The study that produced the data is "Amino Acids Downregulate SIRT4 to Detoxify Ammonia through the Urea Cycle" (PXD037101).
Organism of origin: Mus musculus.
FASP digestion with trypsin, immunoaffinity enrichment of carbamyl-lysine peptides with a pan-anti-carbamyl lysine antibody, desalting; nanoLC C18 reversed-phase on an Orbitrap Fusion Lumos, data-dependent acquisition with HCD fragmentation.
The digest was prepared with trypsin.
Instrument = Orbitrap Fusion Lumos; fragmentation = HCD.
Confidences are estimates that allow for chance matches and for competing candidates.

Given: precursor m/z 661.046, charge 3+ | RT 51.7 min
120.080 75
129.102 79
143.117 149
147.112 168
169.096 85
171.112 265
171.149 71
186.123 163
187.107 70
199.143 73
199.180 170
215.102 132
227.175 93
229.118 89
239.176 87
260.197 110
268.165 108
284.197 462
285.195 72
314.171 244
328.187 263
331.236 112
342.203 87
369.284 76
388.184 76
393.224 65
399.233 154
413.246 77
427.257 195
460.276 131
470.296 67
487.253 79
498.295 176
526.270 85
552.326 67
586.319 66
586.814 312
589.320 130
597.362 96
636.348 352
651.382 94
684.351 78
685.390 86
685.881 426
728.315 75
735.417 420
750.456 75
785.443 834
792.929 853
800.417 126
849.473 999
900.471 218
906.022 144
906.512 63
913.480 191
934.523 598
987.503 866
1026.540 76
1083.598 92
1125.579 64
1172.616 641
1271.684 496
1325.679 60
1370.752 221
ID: LGILDVVVK(+57.02)SDPVEEAIK - 90%
Modified residues: carbamidomethylation on K9
Chemical formula: C89H153N21O29
Calculated monoisotopic mass: 1980.1143 Da
Bonds covered: 16 of 17
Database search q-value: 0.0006
From protein: Peroxisomal bifunctional enzyme (Ehhadh, Q9DBM2)
Position in protein: 164-181
Protein's organism: Mus musculus
Neutral mass: 1980.116 Da
Residues the ladder does not order: P12-V13
Annotated peaks:
- y1-H2O, 129.102
- a2, 143.117
- y1, 147.112
- b2, 171.112
- internal VV-CO, 171.149
- internal DV-CO, 187.107
- internal VV, 199.143
- internal IL-CO, 199.180
- internal DV, 215.102
- internal IL, 227.175
- internal LD, 229.118
- y2, 260.197
- b3, 284.197
- internal VK(+57.02), 285.195
- internal DVV, 314.171
- internal LDV, 328.187
- y3, 331.236
- internal ILD, 342.203
- internal K(+57.02)SD, 388.184
- y7++, 393.224
- internal LDVV, 427.257
- y4, 460.276
- internal VK(+57.02)SD, 487.253
- y10++, 586.814
- y5, 589.320
- y11++, 636.348
- y12++, 685.881
- y13++, 735.417
- y7, 785.443
- y14++, 792.929
- y15++, 849.473
- y8, 900.471
- y16++, 906.022
- y17++, 934.523
- y9, 987.503
- y10, 1172.616
- y11, 1271.684
- y12, 1370.752